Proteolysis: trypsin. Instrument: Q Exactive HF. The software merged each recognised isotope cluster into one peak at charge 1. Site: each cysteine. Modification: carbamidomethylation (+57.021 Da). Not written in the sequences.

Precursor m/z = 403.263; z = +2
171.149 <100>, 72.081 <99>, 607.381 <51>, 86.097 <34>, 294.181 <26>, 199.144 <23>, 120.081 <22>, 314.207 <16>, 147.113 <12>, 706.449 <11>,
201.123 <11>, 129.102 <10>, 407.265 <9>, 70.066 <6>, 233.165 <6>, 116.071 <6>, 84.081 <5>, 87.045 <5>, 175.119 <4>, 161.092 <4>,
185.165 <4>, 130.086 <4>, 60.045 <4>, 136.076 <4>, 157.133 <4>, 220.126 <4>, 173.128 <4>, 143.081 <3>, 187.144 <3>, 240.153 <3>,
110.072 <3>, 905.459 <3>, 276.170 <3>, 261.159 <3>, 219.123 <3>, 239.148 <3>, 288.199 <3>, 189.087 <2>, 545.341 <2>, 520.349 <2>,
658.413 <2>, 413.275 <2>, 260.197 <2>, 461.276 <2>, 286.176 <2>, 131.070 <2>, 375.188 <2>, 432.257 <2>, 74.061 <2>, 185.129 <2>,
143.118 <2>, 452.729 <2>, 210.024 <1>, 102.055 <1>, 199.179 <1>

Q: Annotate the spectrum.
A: 60.05: imm. S | 72.08: imm. V | 84.08: imm. K-NH3 | 86.10: imm. L/I | 120.08: imm. F | 129.10: y(1)-H2O | 130.09: y(1)-NH3 | 147.11: y(1) | 171.15: a(2) | 173.13: int(SL-CO) | 199.14: b(2) | 201.12: int(SL) | 233.17: int(LF-CO) | 261.16: int(LF) | 276.17: y(2)-H2O | 286.18: b(3) | 294.18: y(2) | 314.21: int(SLL) | 407.27: y(3) | 413.28: int(VSLL) | 461.28: int(SLLF) | 520.35: y(4) | 607.38: y(5) | 706.45: y(6)

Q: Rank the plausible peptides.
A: VVSLLFK, confident

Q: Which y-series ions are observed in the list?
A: y1, y2, y3, y4, y5 and y6.

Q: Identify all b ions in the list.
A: b2 and b3.

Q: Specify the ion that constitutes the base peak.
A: m/z 171.149 is identified as a(2), representing the first 2 residues (VV), charge 1+, minus CO.

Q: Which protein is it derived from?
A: Transcription regulator (NOT1, F4HVV6), residues 119 to 125 (not unique: other genes encoding it, 4).